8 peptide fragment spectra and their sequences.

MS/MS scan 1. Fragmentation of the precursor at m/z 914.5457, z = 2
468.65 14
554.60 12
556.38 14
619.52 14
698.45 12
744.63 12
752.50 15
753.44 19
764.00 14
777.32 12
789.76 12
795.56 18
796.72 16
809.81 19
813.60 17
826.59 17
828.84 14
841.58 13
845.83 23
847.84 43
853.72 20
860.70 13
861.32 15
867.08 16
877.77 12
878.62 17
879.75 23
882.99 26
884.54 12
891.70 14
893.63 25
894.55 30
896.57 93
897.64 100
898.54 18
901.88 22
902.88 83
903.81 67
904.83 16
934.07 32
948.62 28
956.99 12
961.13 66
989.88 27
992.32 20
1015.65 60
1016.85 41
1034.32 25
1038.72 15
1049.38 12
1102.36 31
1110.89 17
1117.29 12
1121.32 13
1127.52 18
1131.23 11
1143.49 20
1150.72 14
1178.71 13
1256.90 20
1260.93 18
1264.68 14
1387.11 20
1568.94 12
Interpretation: EVTIEQLLPTFLALLK
Confidence: highly likely, 90%
Calculated mass: 1827.0757 Da
Identified fragments:
468.65 14 ?
554.60 12 ?
556.38 14 ?
619.52 14 ?
698.45 12 ?
744.63 12 ?
752.50 15 ?
753.44 19 ?
764.00 14 ?
777.32 12 ?
789.76 12 ?
795.56 18 b7-H2O
796.72 16 ?
809.81 19 ?
813.60 17 b7
826.59 17 ?
828.84 14 ?
841.58 13 ?
845.83 23 ?
847.84 43 ?
853.72 20 ?
860.70 13 ?
861.32 15 ?
867.08 16 ?
877.77 12 ?
878.62 17 ?
879.75 23 ?
882.99 26 ?
884.54 12 y8-H2O
891.70 14 ?
893.63 25 ?
894.55 30 ?
896.57 93 ?
897.64 100 ?
898.54 18 ?
901.88 22 ?
902.88 83 y8
903.81 67 ?
904.83 16 ?
934.07 32 ?
948.62 28 ?
956.99 12 ?
961.13 66 ?
989.88 27 ?
992.32 20 ?
1015.65 60 y9
1016.85 41 ?
1034.32 25 ?
1038.72 15 ?
1049.38 12 ?
1102.36 31 ?
1110.89 17 y10-H2O
1117.29 12 ?
1121.32 13 ?
1127.52 18 ?
1131.23 11 ?
1143.49 20 ?
1150.72 14 ?
1178.71 13 ?
1256.90 20 y11
1260.93 18 ?
1264.68 14 ?
1387.11 20 ?
1568.94 12 b14

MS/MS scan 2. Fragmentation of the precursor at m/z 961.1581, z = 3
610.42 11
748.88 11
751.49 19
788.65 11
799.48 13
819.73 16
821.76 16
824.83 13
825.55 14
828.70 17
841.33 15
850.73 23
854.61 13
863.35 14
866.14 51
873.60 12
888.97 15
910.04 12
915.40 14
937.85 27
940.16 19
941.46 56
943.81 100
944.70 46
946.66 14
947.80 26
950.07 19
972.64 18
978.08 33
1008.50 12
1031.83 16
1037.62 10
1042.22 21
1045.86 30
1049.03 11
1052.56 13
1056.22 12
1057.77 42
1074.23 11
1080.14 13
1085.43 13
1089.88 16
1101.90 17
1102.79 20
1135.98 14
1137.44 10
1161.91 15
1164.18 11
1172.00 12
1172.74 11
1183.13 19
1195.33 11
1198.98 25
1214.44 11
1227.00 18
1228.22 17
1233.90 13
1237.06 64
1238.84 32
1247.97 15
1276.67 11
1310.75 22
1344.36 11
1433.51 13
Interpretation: SAGITSDVAASALVGAANVFGTAVAASLM[Oxidation]DK
Confidence: highly likely, 90%
Calculated mass: 2880.4539 Da
Identified fragments:
610.42 11 ?
748.88 11 ?
751.49 19 y7
788.65 11 ?
799.48 13 ?
819.73 16 ?
821.76 16 ?
824.83 13 ?
825.55 14 ?
828.70 17 b19++
841.33 15 ?
850.73 23 y8
854.61 13 ?
863.35 14 ?
866.14 51 ?
873.60 12 b10
888.97 15 ?
910.04 12 ?
915.40 14 ?
937.85 27 ?
940.16 19 ?
941.46 56 ?
943.81 100 ?
944.70 46 ?
946.66 14 ?
947.80 26 ?
950.07 19 ?
972.64 18 ?
978.08 33 ?
1008.50 12 ?
1031.83 16 b12 or y22-H2O++
1037.62 10 ?
1042.22 21 ?
1045.86 30 ?
1049.03 11 ?
1052.56 13 ?
1056.22 12 ?
1057.77 42 ?
1074.23 11 ?
1080.14 13 ?
1085.43 13 ?
1089.88 16 ?
1101.90 17 b25++
1102.79 20 ?
1135.98 14 ?
1137.44 10 b26++
1161.91 15 ?
1164.18 11 ?
1172.00 12 b27-H2O++
1172.74 11 ?
1183.13 19 ?
1195.33 11 ?
1198.98 25 ?
1214.44 11 ?
1227.00 18 y26++ or y12
1228.22 17 ?
1233.90 13 ?
1237.06 64 b28++
1238.84 32 ?
1247.97 15 ?
1276.67 11 ?
1310.75 22 ?
1344.36 11 ?
1433.51 13 ?

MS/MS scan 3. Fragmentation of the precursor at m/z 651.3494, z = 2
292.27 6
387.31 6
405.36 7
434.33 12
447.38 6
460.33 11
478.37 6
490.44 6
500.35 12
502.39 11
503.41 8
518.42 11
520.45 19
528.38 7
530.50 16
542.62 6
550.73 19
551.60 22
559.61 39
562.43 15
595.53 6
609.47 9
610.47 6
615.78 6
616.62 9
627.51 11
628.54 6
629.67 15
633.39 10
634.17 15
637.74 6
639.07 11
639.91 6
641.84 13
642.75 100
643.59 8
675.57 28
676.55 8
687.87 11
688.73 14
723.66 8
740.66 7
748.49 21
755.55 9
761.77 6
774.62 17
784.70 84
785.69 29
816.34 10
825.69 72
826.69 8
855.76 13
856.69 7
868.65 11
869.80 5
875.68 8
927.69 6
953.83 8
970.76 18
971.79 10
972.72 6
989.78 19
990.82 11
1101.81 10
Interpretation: ISMDAPALQISR
Confidence: almost certain, 99%
Calculated mass: 1300.6809 Da
Identified fragments:
292.27 6 ?
387.31 6 ?
405.36 7 ?
434.33 12 ?
447.38 6 b4
460.33 11 ?
478.37 6 ?
490.44 6 a5
500.35 12 b5-H2O
502.39 11 ?
503.41 8 ?
518.42 11 b5
520.45 19 ?
528.38 7 ?
530.50 16 ?
542.62 6 ?
550.73 19 ?
551.60 22 y10++
559.61 39 ?
562.43 15 ?
595.53 6 ?
609.47 9 ?
610.47 6 ?
615.78 6 ?
616.62 9 y5
627.51 11 ?
628.54 6 ?
629.67 15 ?
633.39 10 ?
634.17 15 ?
637.74 6 ?
639.07 11 ?
639.91 6 ?
641.84 13 ?
642.75 100 prec-H2O++
643.59 8 ?
675.57 28 ?
676.55 8 ?
687.87 11 ?
688.73 14 ?
723.66 8 ?
740.66 7 ?
748.49 21 ?
755.55 9 ?
761.77 6 ?
774.62 17 ?
784.70 84 y7
785.69 29 y7 iso1
816.34 10 ?
825.69 72 ?
826.69 8 ?
855.76 13 y8
856.69 7 y8 iso1
868.65 11 ?
869.80 5 ?
875.68 8 ?
927.69 6 b9
953.83 8 y9-NH3
970.76 18 y9
971.79 10 y9 iso1
972.72 6 ?
989.78 19 ?
990.82 11 ?
1101.81 10 y10

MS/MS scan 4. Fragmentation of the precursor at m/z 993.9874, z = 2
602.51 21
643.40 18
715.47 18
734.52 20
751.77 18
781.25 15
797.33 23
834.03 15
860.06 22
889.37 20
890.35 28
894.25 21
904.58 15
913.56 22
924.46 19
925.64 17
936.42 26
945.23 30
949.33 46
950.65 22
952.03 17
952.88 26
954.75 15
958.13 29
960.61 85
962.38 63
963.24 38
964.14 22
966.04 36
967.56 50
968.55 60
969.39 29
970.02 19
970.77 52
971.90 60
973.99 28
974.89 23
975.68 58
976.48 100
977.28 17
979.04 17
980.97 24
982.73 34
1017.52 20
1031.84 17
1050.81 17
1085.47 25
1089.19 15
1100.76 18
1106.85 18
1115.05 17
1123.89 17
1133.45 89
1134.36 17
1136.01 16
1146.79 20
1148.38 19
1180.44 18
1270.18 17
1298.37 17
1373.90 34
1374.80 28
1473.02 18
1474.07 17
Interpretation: GSVDGVVNLEQDGDGPTTVK
Confidence: highly likely, 90%
Calculated mass: 1985.9542 Da
Identified fragments:
602.51 21 y6
643.40 18 ?
715.47 18 ?
734.52 20 ?
751.77 18 ?
781.25 15 ?
797.33 23 ?
834.03 15 ?
860.06 22 ?
889.37 20 y9
890.35 28 ?
894.25 21 ?
904.58 15 ?
913.56 22 ?
924.46 19 ?
925.64 17 ?
936.42 26 ?
945.23 30 ?
949.33 46 ?
950.65 22 ?
952.03 17 ?
952.88 26 ?
954.75 15 ?
958.13 29 ?
960.61 85 ?
962.38 63 ?
963.24 38 ?
964.14 22 ?
966.04 36 ?
967.56 50 ?
968.55 60 ?
969.39 29 ?
970.02 19 ?
970.77 52 ?
971.90 60 ?
973.99 28 ?
974.89 23 ?
975.68 58 ?
976.48 100 ?
977.28 17 ?
979.04 17 ?
980.97 24 ?
982.73 34 ?
1017.52 20 y10
1031.84 17 ?
1050.81 17 ?
1085.47 25 ?
1089.19 15 ?
1100.76 18 ?
1106.85 18 ?
1115.05 17 ?
1123.89 17 ?
1133.45 89 ?
1134.36 17 ?
1136.01 16 ?
1146.79 20 ?
1148.38 19 ?
1180.44 18 ?
1270.18 17 ?
1298.37 17 ?
1373.90 34 y13
1374.80 28 y13 iso1
1473.02 18 ?
1474.07 17 ?

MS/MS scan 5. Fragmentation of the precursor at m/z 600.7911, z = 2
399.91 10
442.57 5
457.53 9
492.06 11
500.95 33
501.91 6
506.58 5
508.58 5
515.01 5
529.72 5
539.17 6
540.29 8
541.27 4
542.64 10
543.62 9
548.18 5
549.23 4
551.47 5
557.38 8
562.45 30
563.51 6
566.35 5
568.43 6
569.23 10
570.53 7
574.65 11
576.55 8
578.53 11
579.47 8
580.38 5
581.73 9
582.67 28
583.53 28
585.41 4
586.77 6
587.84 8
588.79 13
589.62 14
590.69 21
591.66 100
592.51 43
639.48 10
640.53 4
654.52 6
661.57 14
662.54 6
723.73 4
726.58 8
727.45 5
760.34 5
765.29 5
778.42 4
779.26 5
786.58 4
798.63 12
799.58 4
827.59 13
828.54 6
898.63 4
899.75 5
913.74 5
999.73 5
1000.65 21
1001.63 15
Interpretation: SLSDHVSNWR
Confidence: almost certain, 99%
Calculated mass: 1199.5683 Da
Identified fragments:
399.91 10 y6++
442.57 5 ?
457.53 9 ?
492.06 11 ?
500.95 33 y8++
501.91 6 ?
506.58 5 ?
508.58 5 ?
515.01 5 ?
529.72 5 ?
539.17 6 ?
540.29 8 b5
541.27 4 ?
542.64 10 ?
543.62 9 ?
548.18 5 ?
549.23 4 ?
551.47 5 ?
557.38 8 y9++
562.45 30 y4
563.51 6 y4 iso1
566.35 5 ?
568.43 6 ?
569.23 10 ?
570.53 7 ?
574.65 11 ?
576.55 8 ?
578.53 11 ?
579.47 8 ?
580.38 5 ?
581.73 9 ?
582.67 28 ?
583.53 28 ?
585.41 4 ?
586.77 6 ?
587.84 8 ?
588.79 13 ?
589.62 14 ?
590.69 21 ?
591.66 100 prec-H2O++
592.51 43 ?
639.48 10 b6
640.53 4 b6 iso1
654.52 6 ?
661.57 14 y5
662.54 6 y5 iso1
723.73 4 ?
726.58 8 b7
727.45 5 b7 iso1
760.34 5 ?
765.29 5 ?
778.42 4 ?
779.26 5 ?
786.58 4 ?
798.63 12 y6
799.58 4 y6 iso1
827.59 13 ?
828.54 6 ?
898.63 4 ?
899.75 5 ?
913.74 5 ?
999.73 5 ?
1000.65 21 y8
1001.63 15 y8 iso1

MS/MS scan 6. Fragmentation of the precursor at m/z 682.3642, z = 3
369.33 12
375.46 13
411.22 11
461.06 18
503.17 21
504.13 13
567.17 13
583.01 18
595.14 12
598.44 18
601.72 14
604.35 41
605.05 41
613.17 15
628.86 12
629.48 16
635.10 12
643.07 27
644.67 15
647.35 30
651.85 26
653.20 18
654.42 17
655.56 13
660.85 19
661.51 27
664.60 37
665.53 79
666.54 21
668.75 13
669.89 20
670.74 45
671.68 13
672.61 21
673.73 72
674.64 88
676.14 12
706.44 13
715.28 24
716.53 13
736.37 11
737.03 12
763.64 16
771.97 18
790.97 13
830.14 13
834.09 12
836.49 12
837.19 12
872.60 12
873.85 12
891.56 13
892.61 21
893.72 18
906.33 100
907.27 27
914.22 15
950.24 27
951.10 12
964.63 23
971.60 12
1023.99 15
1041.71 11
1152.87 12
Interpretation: YAPGPNAAEVALQFLQDLK
Confidence: highly likely, 90%
Calculated mass: 2044.0629 Da
Identified fragments:
369.33 12 ?
375.46 13 ?
411.22 11 ?
461.06 18 ?
503.17 21 y4
504.13 13 ?
567.17 13 ?
583.01 18 ?
595.14 12 ?
598.44 18 ?
601.72 14 ?
604.35 41 ?
605.05 41 ?
613.17 15 ?
628.86 12 ?
629.48 16 ?
635.10 12 ?
643.07 27 ?
644.67 15 ?
647.35 30 ?
651.85 26 ?
653.20 18 ?
654.42 17 ?
655.56 13 ?
660.85 19 ?
661.51 27 ?
664.60 37 ?
665.53 79 ?
666.54 21 ?
668.75 13 ?
669.89 20 ?
670.74 45 ?
671.68 13 ?
672.61 21 ?
673.73 72 ?
674.64 88 ?
676.14 12 ?
706.44 13 ?
715.28 24 ?
716.53 13 ?
736.37 11 ?
737.03 12 ?
763.64 16 ?
771.97 18 ?
790.97 13 ?
830.14 13 ?
834.09 12 ?
836.49 12 ?
837.19 12 ?
872.60 12 ?
873.85 12 ?
891.56 13 y7
892.61 21 ?
893.72 18 ?
906.33 100 y17++
907.27 27 ?
914.22 15 ?
950.24 27 b18++
951.10 12 ?
964.63 23 ?
971.60 12 ?
1023.99 15 ?
1041.71 11 ?
1152.87 12 ?

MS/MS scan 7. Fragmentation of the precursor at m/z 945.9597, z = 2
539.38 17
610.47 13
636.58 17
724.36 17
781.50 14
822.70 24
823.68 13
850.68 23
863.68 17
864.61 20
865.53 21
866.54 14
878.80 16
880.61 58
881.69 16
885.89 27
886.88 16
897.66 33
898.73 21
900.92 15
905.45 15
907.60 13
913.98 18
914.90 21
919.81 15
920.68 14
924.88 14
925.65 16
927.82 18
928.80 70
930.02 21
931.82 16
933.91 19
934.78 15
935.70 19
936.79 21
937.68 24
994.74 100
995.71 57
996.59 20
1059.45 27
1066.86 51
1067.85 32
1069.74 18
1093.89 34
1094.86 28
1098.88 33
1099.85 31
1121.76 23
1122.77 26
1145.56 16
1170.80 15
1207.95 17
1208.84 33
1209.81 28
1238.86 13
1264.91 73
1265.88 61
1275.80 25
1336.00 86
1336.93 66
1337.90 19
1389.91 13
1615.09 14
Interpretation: GVDANVAGNVGDWFTAAAR
Confidence: highly likely, 90%
Calculated mass: 1889.9020 Da
Identified fragments:
539.38 17 ?
610.47 13 b7-NH3
636.58 17 y6
724.36 17 ?
781.50 14 b9-NH3
822.70 24 y7
823.68 13 y7 iso1
850.68 23 ?
863.68 17 ?
864.61 20 ?
865.53 21 ?
866.54 14 ?
878.80 16 ?
880.61 58 b10-NH3
881.69 16 b10-NH3 iso1
885.89 27 ?
886.88 16 ?
897.66 33 b10
898.73 21 b10 iso1
900.92 15 ?
905.45 15 ?
907.60 13 ?
913.98 18 ?
914.90 21 ?
919.81 15 ?
920.68 14 ?
924.88 14 ?
925.65 16 ?
927.82 18 ?
928.80 70 ?
930.02 21 ?
931.82 16 ?
933.91 19 ?
934.78 15 ?
935.70 19 ?
936.79 21 b11-H2O
937.68 24 ?
994.74 100 y9
995.71 57 y9 iso1
996.59 20 ?
1059.45 27 ?
1066.86 51 ?
1067.85 32 ?
1069.74 18 b12
1093.89 34 y10
1094.86 28 y10 iso1
1098.88 33 ?
1099.85 31 ?
1121.76 23 ?
1122.77 26 ?
1145.56 16 ?
1170.80 15 ?
1207.95 17 y11
1208.84 33 ?
1209.81 28 ?
1238.86 13 b13-NH3
1264.91 73 y12
1265.88 61 y12 iso1
1275.80 25 ?
1336.00 86 y13
1336.93 66 y13 iso1
1337.90 19 ?
1389.91 13 ?
1615.09 14 ?

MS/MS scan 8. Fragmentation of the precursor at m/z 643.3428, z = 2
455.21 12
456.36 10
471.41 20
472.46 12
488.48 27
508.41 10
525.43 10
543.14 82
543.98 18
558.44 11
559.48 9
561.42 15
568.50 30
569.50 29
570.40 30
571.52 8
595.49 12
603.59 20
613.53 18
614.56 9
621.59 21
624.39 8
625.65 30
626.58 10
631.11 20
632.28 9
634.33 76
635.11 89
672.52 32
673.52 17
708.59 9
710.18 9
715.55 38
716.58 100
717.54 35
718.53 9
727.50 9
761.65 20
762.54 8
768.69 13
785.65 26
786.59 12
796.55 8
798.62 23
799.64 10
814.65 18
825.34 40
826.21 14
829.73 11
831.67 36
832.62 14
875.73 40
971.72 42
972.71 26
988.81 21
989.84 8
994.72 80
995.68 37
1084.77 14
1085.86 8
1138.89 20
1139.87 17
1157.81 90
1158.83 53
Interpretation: KYYDLDVLTR
Confidence: almost certain, 99%
Calculated mass: 1284.6714 Da
Identified fragments:
455.21 12 ?
456.36 10 ?
471.41 20 ?
472.46 12 ?
488.48 27 y4
508.41 10 ?
525.43 10 ?
543.14 82 ?
543.98 18 ?
558.44 11 ?
559.48 9 ?
561.42 15 ?
568.50 30 ?
569.50 29 ?
570.40 30 b4
571.52 8 b4 iso1
595.49 12 ?
603.59 20 y5
613.53 18 ?
614.56 9 ?
621.59 21 ?
624.39 8 ?
625.65 30 ?
626.58 10 ?
631.11 20 ?
632.28 9 ?
634.33 76 prec-H2O++
635.11 89 ?
672.52 32 ?
673.52 17 ?
708.59 9 ?
710.18 9 ?
715.55 38 ?
716.58 100 y6
717.54 35 y6 iso1
718.53 9 ?
727.50 9 ?
761.65 20 ?
762.54 8 ?
768.69 13 ?
785.65 26 ?
786.59 12 ?
796.55 8 ?
798.62 23 b6
799.64 10 b6 iso1
814.65 18 y7-NH3
825.34 40 ?
826.21 14 ?
829.73 11 ?
831.67 36 y7
832.62 14 y7 iso1
875.73 40 ?
971.72 42 ?
972.71 26 ?
988.81 21 ?
989.84 8 ?
994.72 80 y8
995.68 37 y8 iso1
1084.77 14 ?
1085.86 8 ?
1138.89 20 ?
1139.87 17 ?
1157.81 90 y9
1158.83 53 y9 iso1

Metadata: Taxonomy: Selaginella moellendorffii. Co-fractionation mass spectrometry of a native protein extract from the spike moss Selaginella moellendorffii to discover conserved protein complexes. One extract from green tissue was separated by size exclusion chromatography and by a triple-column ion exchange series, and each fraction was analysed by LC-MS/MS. Protease used: trypsin. The peptides were measured on Orbitrap Fusion Lumos. Low-resolution MS/MS; allow 0.5 m/z on fragment masses.